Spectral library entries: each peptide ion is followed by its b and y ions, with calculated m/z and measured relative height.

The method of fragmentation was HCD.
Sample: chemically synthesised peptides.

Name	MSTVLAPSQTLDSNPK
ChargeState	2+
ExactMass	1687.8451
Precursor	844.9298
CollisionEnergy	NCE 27
ProductMz Abundance ion
1086.543 100 y(10)
1157.580 37 y(11)
1270.664 19 y(12)
543.775 7 y(10)++
419.196 7 b(4)
603.317 5 b(6)
532.280 5 b(5)
579.293 4 y(11)++
320.127 4 b(3)
445.241 3 y(4)
989.490 3 y(9)
774.399 2 y(7)
560.267 2 y(5)
244.166 2 y(2)
1369.732 2 y(13)
673.352 1 y(6)
219.080 1 b(2)
635.836 1 y(12)++
902.458 1 y(8)
358.208 1 y(3)
685.370 1 y(13)++
1470.780 1 y(14)
$$$$

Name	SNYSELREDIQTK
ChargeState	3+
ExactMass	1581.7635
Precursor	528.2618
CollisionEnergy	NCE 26
ProductMz Abundance ion
691.352 100 y(11)++
609.820 56 y(10)++
566.304 32 y(9)++
202.082 25 b(2)
501.783 14 y(8)++
748.373 9 y(12)++
445.241 5 y(7)++
489.303 3 y(4)
365.146 3 b(3)
248.160 3 y(2)
733.373 2 y(6)
147.113 1 y(1)
604.330 1 y(5)
376.219 1 y(3)
452.178 1 b(4)
1002.558 1 y(8)
604.283 1 b(10)++
581.220 1 b(5)
547.741 1 b(9)++
$$$$

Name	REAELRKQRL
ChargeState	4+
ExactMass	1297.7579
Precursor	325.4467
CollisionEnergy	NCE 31
ProductMz Abundance ion
286.151 100 b(2)
350.732 92 y(5)++
407.275 56 y(6)++
357.188 38 b(3)
471.796 30 y(7)++
544.357 26 y(4)
416.262 21 y(3)
486.231 12 b(4)
288.203 9 y(2)
507.314 5 y(8)++
442.259 4 b(7)++
132.102 3 y(1)
271.852 2 y(6)+++
272.682 2 y(4)++
378.212 2 b(6)++
$$$$

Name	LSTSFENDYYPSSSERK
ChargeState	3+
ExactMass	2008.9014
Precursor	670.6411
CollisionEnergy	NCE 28
ProductMz Abundance ion
790.405 100 y(7)
905.400 61 y(15)++
395.706 57 y(7)++
854.876 49 y(14)++
948.916 46 y(16)++
811.360 40 y(13)++
201.123 28 b(2)
737.826 27 y(12)++
953.469 17 y(8)
673.305 16 y(11)++
693.353 11 y(6)
477.238 10 y(8)++
894.384 9 b(8)
1116.532 8 y(9)
606.321 7 y(5)
558.770 4 y(9)++
616.283 4 y(10)++
665.314 4 b(6)
303.214 4 y(2)
519.289 4 y(4)
1231.559 3 y(10)
1057.447 3 b(9)
1345.602 3 y(11)
147.113 2 y(1)
389.203 1 b(4)
302.171 1 b(3)
1474.645 1 y(12)
536.271 1 b(5)
$$$$

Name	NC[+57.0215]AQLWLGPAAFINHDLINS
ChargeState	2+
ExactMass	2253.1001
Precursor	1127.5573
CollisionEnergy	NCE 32
ProductMz Abundance ion
1368.691 100 y(13)
275.081 93 b(2)
346.118 71 b(3)
474.177 70 b(4)
587.261 66 b(5)
1311.669 48 y(12)
886.424 48 b(7)
698.347 44 y(6)
773.340 35 b(6)
812.390 34 y(7)
1481.775 34 y(14)
925.474 25 y(8)
1667.854 13 y(15)
943.445 13 b(8)
1072.542 13 y(9)
$$$$

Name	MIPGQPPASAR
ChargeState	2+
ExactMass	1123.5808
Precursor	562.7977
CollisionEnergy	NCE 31
ProductMz Abundance ion
598.331 100 y(6)
440.735 82 y(9)++
880.464 54 y(9)
783.411 16 y(8)
501.278 12 y(5)
299.669 12 y(6)++
245.132 7 b(2)
251.143 4 y(5)++
726.389 3 y(7)
497.277 2 y(10)++
363.698 2 y(7)++
527.265 1 b(5)
333.188 1 y(3)
404.225 1 y(4)
175.119 1 y(1)
246.156 1 y(2)
$$$$

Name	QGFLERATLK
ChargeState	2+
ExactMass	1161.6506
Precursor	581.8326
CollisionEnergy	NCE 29
ProductMz Abundance ion
147.113 100 y(1)
1016.552 29 b(9)
977.578 25 y(8)
717.425 22 y(6)
830.509 21 y(7)
260.197 20 y(2)
588.383 20 y(5)
1034.599 20 y(9)
508.780 17 b(9)++
903.468 16 b(8)
333.156 14 b(3)
489.293 12 y(8)++
186.087 11 b(2)
517.803 11 y(9)++
415.758 4 y(7)++
$$$$

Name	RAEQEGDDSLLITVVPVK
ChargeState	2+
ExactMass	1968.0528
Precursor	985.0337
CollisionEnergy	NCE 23
ProductMz Abundance ion
343.234 100 y(3)
1626.833 41 b(15)
901.365 33 b(8)
714.852 23 b(13)++
764.386 22 b(14)++
1068.703 21 y(10)
786.338 21 b(7)
813.920 21 b(15)++
442.302 19 y(4)
1183.730 10 y(11)
607.786 9 b(11)++
1327.649 8 b(12)
357.188 7 b(3)
664.328 7 b(12)++
$$$$